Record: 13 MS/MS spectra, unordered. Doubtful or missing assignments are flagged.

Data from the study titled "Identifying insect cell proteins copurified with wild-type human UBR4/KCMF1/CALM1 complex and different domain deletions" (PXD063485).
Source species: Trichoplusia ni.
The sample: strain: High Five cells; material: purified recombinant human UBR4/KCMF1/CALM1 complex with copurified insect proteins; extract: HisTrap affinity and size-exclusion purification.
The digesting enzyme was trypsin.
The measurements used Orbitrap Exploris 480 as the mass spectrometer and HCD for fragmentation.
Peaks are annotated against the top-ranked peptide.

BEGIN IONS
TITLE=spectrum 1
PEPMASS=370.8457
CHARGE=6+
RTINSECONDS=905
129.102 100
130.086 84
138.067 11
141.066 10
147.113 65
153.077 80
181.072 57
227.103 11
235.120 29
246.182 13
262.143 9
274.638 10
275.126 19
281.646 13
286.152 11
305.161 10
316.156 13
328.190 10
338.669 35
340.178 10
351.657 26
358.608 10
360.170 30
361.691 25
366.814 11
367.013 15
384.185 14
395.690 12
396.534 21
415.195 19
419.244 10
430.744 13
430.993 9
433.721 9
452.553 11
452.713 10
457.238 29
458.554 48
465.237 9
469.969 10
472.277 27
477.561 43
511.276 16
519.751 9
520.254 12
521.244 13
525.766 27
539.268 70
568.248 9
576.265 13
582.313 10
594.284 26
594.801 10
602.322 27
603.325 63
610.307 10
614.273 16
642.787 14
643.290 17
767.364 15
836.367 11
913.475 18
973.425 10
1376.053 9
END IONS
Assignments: 147.113 (y1), 262.143 (y2), 913.475 (y7), 457.238 (y7^2), 305.161 (y7^3), 525.766 (y8^2), 396.534 (y9^3), 458.554 (y11^3), 477.561 (y12^3), 181.072 (b1), 274.638 (b5^2), 360.170 (b7^2), 395.690 (b8^2), 452.713 (b10^2), 129.102 (y1-H2O), 130.086 (y1-NH3), 351.657 (b7-NH3^2), 415.195 (b9-H2O^2), 153.077 (a1), 275.126 (internal HH), 539.268 (internal PGGRGN)
Peptide call: [+43.0058]-HPGGRGNAGGEHHHRINMDK
Assignment confidence: moderate, 70%
Alternatives: none

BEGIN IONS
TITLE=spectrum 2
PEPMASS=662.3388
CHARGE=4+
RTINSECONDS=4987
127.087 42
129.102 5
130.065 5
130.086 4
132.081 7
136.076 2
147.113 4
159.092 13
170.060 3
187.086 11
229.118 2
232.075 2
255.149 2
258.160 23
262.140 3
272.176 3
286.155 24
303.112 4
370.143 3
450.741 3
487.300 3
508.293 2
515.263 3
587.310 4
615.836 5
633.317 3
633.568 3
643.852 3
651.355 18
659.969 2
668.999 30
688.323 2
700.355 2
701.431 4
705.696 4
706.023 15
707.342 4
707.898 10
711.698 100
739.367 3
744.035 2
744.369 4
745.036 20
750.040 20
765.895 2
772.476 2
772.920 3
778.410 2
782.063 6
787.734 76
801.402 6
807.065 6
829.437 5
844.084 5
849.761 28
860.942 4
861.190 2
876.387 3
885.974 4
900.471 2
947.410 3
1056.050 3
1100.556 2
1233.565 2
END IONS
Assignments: 147.113 (y1), 508.293 (y8^2), 615.836 (y10^2), 651.355 (y11^2), 707.898 (y12^2), 829.437 (y14^2), 885.974 (y15^2), 1056.050 (y18^2), 750.040 (y19^3), 787.734 (y20^3), 849.761 (y21^3), 286.155 (b2), 876.387 (b7), 129.102 (y1-H2O), 130.086 (y1-NH3), 258.160 (a2), 159.092 (immonium W)
Peptide call: VWLDPNEINEIANTNSRQNIRK with a sodium ion in place of a proton (+21.982 Da); the site is not settled
Assignment confidence: high, 90%
Alternatives: none
Protein: Ribosomal protein L19 (LOC113496638, A0A7E5VTX2)

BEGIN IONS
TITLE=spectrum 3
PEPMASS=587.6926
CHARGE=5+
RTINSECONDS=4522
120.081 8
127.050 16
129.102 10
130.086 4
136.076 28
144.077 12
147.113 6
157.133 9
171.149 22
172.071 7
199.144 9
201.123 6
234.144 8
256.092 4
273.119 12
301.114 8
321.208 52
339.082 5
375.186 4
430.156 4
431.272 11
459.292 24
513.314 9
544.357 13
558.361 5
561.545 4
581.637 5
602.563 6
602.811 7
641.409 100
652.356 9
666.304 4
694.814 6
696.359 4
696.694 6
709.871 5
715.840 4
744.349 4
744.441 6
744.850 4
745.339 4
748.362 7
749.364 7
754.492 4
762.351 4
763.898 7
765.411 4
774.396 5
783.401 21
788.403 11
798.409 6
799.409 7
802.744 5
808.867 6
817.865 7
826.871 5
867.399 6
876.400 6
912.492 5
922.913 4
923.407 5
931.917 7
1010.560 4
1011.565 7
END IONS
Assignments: 147.113 (y1), 431.272 (y3), 544.357 (y4), 641.409 (y5), 321.208 (y5^2), 754.492 (y6), 696.359 (y18^3), 802.744 (y21^3), 172.071 (b1), 301.114 (b2), 430.156 (b3), 129.102 (y1-H2O), 130.086 (y1-NH3), 144.077 (a1), 273.119 (a2), 201.123 (internal SL), 136.076 (immonium Y), 696.694 (y18^3 iso1)
Peptide call: [+57.0215]-NEEVYGVHSTYDHSLAGYTLPLQRK
Assignment confidence: low, 40%
Alternatives: none

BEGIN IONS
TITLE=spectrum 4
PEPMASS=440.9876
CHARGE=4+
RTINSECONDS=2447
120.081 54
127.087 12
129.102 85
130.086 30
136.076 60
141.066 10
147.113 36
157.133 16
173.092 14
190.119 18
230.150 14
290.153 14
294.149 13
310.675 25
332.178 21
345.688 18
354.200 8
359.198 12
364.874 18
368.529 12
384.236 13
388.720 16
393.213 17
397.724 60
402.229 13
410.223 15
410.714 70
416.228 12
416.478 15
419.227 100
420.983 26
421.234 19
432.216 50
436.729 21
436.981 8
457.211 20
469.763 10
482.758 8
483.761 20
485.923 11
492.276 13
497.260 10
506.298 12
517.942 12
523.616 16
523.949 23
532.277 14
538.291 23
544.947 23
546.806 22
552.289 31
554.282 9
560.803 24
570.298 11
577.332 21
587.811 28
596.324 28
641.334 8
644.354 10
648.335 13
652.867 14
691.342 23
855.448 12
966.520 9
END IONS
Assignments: 147.113 (y1), 294.149 (y2), 457.211 (y3), 570.298 (y4), 641.334 (y5), 354.200 (b5^2), 492.276 (b7^2), 560.803 (b8^2), 596.324 (b9^2), 652.867 (b10^2), 129.102 (y1-H2O), 130.086 (y1-NH3), 230.150 (y2-CH4SO), 393.213 (y3-CH4SO), 506.298 (y4-CH4SO), 577.332 (y5-CH4SO), 345.688 (b5-NH3^2), 402.229 (b6-NH3^2), 966.520 (b7-NH3), 483.761 (b7-NH3^2), 552.289 (b8-NH3^2), 587.811 (b9-NH3^2), 644.354 (b10-NH3^2), 436.729 (p-NH3^4), 136.076 (immonium Y), 436.981 (p-NH3^4 iso1)
Peptide call: [+57.0215]-KIDRHLYHALYM[+15.9949]K
Assignment confidence: low, 45%
Alternatives: KIDRH[+57.0215]LYHALYM[+15.9949]K (very low, 20%)

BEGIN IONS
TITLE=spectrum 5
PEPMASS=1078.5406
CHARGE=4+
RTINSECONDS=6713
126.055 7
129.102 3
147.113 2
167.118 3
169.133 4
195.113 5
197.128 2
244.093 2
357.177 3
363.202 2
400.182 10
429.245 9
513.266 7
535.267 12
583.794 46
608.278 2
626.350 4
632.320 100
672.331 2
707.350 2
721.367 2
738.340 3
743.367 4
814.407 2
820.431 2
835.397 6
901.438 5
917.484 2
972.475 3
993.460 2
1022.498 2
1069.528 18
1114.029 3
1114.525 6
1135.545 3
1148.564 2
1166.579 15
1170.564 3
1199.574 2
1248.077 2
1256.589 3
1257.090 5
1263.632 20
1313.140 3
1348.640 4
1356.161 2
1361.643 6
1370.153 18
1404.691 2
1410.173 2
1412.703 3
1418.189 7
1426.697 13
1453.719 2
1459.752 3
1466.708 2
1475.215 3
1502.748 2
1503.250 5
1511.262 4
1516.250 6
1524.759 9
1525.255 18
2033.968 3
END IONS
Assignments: 147.113 (y1), 429.245 (y4), 672.331 (y6), 743.367 (y7), 814.407 (y8), 901.438 (y9), 972.475 (y10), 1069.528 (y11), 535.267 (y11^2), 1166.579 (y12), 583.794 (y12^2), 1263.632 (y13), 632.320 (y13^2), 1459.752 (y15), 400.182 (b3), 513.266 (b4), 626.350 (b5), 1256.589 (b21^2), 1313.140 (b22^2), 1370.153 (b23^2), 1426.697 (b24^2), 1475.215 (b25^2), 1524.759 (b26^2), 1148.564 (y12-H2O), 1248.077 (b21-NH3^2), 1361.643 (b23-NH3^2), 1418.189 (b24-NH3^2), 1466.708 (b25-NH3^2), 1516.250 (b26-NH3^2), 129.102 (a1), 167.118 (internal PP-CO), 169.133 (internal PV-CO), 195.113 (internal PP), 197.128 (internal PV), 244.093 (internal NE), 357.177 (internal NEL), 363.202 (internal PPPA), 1257.090 (b21^2 iso1), 1525.255 (b26^2 iso1)
Peptide call: [+43.0058]-LNELLETSNFQNRDLSDVHQDLNIPVPPPASAANEPNAK
Assignment confidence: very low, 35%
Alternatives: none

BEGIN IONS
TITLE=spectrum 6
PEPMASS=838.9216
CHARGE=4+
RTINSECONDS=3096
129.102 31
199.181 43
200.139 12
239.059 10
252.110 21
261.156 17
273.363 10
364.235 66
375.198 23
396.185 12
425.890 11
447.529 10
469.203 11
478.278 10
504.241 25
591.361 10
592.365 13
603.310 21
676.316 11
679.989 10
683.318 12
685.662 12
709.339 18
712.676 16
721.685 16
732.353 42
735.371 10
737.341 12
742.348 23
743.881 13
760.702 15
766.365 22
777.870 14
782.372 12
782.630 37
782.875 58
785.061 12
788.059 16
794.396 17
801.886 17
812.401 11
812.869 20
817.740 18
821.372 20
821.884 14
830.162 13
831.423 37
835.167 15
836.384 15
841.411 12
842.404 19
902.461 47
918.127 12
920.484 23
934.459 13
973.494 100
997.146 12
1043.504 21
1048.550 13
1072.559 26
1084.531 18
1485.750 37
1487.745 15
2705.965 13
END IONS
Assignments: 261.156 (y2), 375.198 (y3), 504.241 (y4), 603.310 (y5), 732.353 (y6), 831.423 (y7), 902.461 (y8), 973.494 (y9), 1072.559 (y10), 1485.750 (y14), 1084.531 (y20^2), 997.146 (y27^3), 782.372 (y28^4), 364.235 (b3), 478.278 (b4), 591.361 (b5), 920.484 (b8), 1048.550 (b9), 801.886 (b14^2), 934.459 (b16^2), 817.740 (b22^3), 841.411 (b23^3), 129.102 (y1-H2O), 199.181 (a2), 252.110 (internal HN), 782.630 (y28^4 iso1), 782.875 (y28^4 iso2)
Peptide call: LIHNLVN[+0.9840]DQHTNSDHKPTNTVAAVEVENNK
Assignment confidence: high, 90%
Alternatives: none
Formula: C141H226N44O51; Calculated mass: 3351.6444 Da; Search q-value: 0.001

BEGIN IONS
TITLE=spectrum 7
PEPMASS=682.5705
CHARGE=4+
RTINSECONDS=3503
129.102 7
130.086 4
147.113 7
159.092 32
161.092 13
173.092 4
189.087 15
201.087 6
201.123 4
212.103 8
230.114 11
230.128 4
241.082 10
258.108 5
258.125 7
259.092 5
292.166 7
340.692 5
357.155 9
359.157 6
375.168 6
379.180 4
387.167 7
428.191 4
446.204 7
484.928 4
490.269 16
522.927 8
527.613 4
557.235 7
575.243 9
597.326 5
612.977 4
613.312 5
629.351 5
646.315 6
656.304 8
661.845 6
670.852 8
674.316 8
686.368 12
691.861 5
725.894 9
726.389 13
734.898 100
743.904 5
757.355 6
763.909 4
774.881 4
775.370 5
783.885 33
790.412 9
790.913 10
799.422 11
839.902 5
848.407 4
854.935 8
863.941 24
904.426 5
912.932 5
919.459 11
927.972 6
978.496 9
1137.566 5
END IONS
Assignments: 147.113 (y1), 783.885 (y13^2), 522.927 (y13^3), 848.407 (y14^2), 912.932 (y15^2), 189.087 (b2), 375.168 (b3), 446.204 (b4), 575.243 (b5), 674.316 (b6), 775.370 (b7), 129.102 (y1-H2O), 130.086 (y1-NH3), 629.351 (y11-H3PO4^2), 686.368 (y12-H3PO4^2), 734.898 (y13-H3PO4^2), 774.881 (y13-H2O^2), 799.422 (y14-H3PO4^2), 839.902 (y14-NH3^2), 863.941 (y15-H3PO4^2), 927.972 (y16-H3PO4^2), 978.496 (y17-H3PO4^2), 357.155 (b3-H2O), 428.191 (b4-H2O), 557.235 (b5-H2O), 656.304 (b6-H2O), 757.355 (b7-H2O), 161.092 (a2), 646.315 (a6), 173.092 (internal AE-CO), 201.087 (internal AE), 201.123 (internal VT), 212.103 (internal PN), 230.114 (internal TQ), 230.128 (internal WA-CO), 241.082 (internal EE-H2O), 258.108 (internal QE), 258.125 (internal WA), 259.092 (internal EE), 359.157 (internal TQE), 387.167 (internal WAE), 159.092 (immonium W)
Peptide call: TSWAEVTQEEPNS[+79.9663]SNQRKLSVEK
Assignment confidence: very low, 35%
Alternatives: TSWAEVTQEEPNSSNQRKLS[+79.9663]VEK (very low, 30%); TSWAEVTQEEPNSS[+79.9663]NQRKLSVEK (very low, 25%)
Protein: Protein PRRC2C-like (LOC113493000, A0A7E5VE28)

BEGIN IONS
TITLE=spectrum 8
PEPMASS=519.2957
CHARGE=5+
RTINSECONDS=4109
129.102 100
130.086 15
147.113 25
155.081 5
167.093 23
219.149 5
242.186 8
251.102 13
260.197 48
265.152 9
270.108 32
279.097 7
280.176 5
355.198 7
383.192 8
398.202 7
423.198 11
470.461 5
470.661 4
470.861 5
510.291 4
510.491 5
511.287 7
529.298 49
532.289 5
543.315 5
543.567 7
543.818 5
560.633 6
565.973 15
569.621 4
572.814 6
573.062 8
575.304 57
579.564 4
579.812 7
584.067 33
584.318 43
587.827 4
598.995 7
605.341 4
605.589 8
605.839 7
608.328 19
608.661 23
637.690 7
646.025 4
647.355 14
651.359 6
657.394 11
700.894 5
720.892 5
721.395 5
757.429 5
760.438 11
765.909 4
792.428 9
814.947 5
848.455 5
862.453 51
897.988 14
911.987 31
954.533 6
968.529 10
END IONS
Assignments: 147.113 (y1), 260.197 (y2), 529.298 (y5), 265.152 (y5^2), 657.394 (y6), 423.198 (b4), 510.291 (b9^2), 720.892 (b12^2), 532.289 (b14^3), 862.453 (b15^2), 575.304 (b15^3), 911.987 (b16^2), 608.328 (b16^3), 968.529 (b17^2), 646.025 (b17^3), 129.102 (y1-H2O), 130.086 (y1-NH3), 242.186 (y2-H2O), 511.287 (y5-H2O), 155.081 (internal PG), 270.108 (internal PGD), 383.192 (internal PGEV), 398.202 (internal KPGD), 608.661 (b16^3 iso1), 721.395 (b12^2 iso1)
Peptide call: HLDGRDLLVRH[+57.0215]APGEVIKPGDLK
Assignment confidence: very low, 10%
Alternatives: H[+57.0215]LDGRDLLVRHAPGEVIKPGDLK (very low, 10%); [+57.0215]-HLDGRDLLVRHAPGEVIKPGDLK (very low, 10%)

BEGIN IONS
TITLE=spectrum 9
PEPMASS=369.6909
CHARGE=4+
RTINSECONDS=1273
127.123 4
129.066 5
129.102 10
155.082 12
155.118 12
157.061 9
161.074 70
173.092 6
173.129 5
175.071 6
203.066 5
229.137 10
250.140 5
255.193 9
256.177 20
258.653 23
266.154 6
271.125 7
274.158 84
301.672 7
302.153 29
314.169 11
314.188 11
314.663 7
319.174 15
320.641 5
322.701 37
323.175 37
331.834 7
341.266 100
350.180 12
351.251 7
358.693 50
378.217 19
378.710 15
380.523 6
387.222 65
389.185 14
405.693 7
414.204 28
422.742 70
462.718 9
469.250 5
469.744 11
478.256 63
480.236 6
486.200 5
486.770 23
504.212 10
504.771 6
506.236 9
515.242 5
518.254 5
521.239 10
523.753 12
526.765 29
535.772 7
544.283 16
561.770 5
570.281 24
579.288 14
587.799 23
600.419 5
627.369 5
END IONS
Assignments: 322.701 (y5^2), 387.222 (y6^2), 422.742 (y7^2), 486.770 (y8^2), 544.283 (y9^2), 587.799 (y10^2), 302.153 (b2), 389.185 (b3), 504.212 (b4), 129.102 (y1-H2O), 627.369 (y5-NH3), 314.188 (y5-NH3^2), 378.217 (y6-H2O^2), 378.710 (y6-NH3^2), 478.256 (y8-NH3^2), 535.772 (y9-NH3^2), 579.288 (y10-NH3^2), 486.200 (b4-H2O), 521.239 (b9-H2O^2), 161.074 (a1), 274.158 (a2), 175.071 (internal SD-CO), 203.066 (internal SD)
Peptide call: [+57.0215]-MLSDQAEARRNK
Assignment confidence: low, 60%
Alternatives: M[+57.0215]LSDQAEARRNK (very low, 15%)

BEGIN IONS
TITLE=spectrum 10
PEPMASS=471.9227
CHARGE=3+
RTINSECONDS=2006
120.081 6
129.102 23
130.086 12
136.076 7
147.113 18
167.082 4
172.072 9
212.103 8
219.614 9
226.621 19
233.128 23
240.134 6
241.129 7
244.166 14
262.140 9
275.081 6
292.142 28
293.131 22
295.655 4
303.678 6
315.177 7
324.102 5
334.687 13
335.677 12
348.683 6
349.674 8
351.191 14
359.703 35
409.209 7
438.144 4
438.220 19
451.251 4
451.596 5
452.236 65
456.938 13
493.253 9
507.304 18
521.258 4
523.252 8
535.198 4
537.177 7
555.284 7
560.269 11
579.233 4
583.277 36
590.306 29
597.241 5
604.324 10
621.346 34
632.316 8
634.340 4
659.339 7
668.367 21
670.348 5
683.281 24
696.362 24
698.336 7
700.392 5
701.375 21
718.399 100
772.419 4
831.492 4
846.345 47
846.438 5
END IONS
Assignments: 147.113 (y1), 507.304 (y4), 621.346 (y5), 718.399 (y6), 359.703 (y6^2), 315.177 (b2), 452.236 (b3), 226.621 (b3^2), 583.277 (b4), 292.142 (b4^2), 696.362 (b5), 348.683 (b5^2), 129.102 (y1-H2O), 130.086 (y1-NH3), 604.324 (y5-NH3), 701.375 (y6-NH3), 351.191 (y6-NH3^2), 555.284 (a4), 668.367 (a5), 172.072 (internal NG), 212.103 (internal PN), 120.081 (immonium F)
Peptide call: [+57.0215]-TRHMLPNGFRK
Assignment confidence: moderate, 70%
Alternatives: none

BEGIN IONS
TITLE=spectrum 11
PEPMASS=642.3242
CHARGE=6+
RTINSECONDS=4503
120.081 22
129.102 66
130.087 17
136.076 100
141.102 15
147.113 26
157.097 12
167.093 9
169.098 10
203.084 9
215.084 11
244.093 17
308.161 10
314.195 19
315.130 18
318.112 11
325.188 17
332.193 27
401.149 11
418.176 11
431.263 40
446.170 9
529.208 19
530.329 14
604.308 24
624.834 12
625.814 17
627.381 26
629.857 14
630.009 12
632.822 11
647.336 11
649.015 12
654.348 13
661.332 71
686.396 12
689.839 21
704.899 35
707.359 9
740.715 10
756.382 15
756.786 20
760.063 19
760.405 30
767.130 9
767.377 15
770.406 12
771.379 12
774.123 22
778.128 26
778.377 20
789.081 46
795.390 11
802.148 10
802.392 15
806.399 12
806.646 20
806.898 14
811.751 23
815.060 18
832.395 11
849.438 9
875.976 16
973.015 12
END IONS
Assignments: none made
Peptide call: no reliable match

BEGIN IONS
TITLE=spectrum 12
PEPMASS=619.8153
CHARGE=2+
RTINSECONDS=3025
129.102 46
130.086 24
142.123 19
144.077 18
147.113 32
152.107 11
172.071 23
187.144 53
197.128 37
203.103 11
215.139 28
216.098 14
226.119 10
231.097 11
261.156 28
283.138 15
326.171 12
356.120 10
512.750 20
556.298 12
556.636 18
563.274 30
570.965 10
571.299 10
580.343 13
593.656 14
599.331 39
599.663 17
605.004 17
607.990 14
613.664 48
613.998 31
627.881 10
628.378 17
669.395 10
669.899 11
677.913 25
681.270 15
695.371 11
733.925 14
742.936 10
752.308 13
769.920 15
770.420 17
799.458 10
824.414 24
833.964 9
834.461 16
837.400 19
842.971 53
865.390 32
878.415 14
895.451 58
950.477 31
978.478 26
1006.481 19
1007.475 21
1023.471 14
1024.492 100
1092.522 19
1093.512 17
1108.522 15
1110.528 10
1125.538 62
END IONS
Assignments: 147.113 (y1), 261.156 (y2), 695.371 (y6), 824.414 (y7), 895.451 (y8), 1024.492 (y9), 512.750 (y9^2), 1125.538 (y10), 563.274 (y10^2), 215.139 (b2), 681.270 (b6), 752.308 (b7), 865.390 (b8), 978.478 (b9), 1092.522 (b10), 129.102 (y1-H2O), 130.086 (y1-NH3), 878.415 (y8-NH3), 1006.481 (y9-H2O), 1007.475 (y9-NH3), 1108.522 (y10-NH3), 197.128 (b2-H2O), 326.171 (b3-H2O), 187.144 (a2), 837.400 (a8), 950.477 (a9), 203.103 (internal TE-CO), 231.097 (internal TE)
Peptide call: LTEAEDAIINK + a sodium ion in place of a proton (+21.982 Da) (site open)
Assignment confidence: high, 90%
Alternatives: none

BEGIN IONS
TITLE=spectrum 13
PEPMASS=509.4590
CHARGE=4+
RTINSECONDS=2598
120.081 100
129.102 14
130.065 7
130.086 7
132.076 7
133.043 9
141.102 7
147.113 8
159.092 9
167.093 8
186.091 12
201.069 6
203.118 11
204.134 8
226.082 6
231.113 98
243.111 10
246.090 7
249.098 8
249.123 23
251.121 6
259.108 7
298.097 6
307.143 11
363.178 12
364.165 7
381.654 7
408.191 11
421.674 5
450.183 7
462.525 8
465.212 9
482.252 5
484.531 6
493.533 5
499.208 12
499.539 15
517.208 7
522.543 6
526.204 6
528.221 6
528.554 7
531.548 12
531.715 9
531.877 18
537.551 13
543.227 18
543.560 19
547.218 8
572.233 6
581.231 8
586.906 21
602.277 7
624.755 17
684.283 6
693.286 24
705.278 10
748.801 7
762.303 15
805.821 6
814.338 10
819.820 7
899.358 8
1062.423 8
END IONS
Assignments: 147.113 (y1), 307.143 (y2), 408.191 (y3), 602.277 (y4), 762.303 (y5), 381.654 (y5^2), 899.358 (y6), 450.183 (y6^2), 1062.423 (y7), 531.715 (y7^2), 624.755 (y8^2), 693.286 (y9^2), 462.525 (y9^3), 814.338 (y11^2), 543.227 (y11^3), 586.906 (y12^3), 129.102 (y1-H2O), 130.086 (y1-NH3), 684.283 (y9-H2O^2), 748.801 (y10-NH3^2), 259.108 (b2-H2O), 249.123 (a2), 246.090 (internal MN), 298.097 (internal HC[+57.0215]), 120.081 (immonium F), 133.043 (immonium C(cam)), 159.092 (immonium W), 543.560 (y11^3 iso1)
Peptide call: EFMNQHWYHC[+57.0215]H[+57.0215]TC[+57.0215]K
Assignment confidence: moderate, 70%
Alternatives: none